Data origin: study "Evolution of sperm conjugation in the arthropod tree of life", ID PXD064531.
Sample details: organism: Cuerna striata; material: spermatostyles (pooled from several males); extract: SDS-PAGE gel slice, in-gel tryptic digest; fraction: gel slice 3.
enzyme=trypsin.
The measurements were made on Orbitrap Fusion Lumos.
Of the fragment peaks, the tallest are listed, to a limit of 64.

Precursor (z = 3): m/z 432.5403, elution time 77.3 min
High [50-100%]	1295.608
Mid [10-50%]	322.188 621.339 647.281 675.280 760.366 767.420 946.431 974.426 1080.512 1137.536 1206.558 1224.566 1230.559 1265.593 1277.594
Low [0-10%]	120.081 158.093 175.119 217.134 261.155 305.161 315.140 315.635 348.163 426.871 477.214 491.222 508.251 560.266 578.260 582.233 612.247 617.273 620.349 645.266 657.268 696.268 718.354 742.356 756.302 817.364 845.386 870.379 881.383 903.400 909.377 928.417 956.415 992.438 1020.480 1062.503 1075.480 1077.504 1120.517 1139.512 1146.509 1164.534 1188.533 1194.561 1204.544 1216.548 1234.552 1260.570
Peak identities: -
Candidates: no reliable match
Neutral mass: 1294.599 Da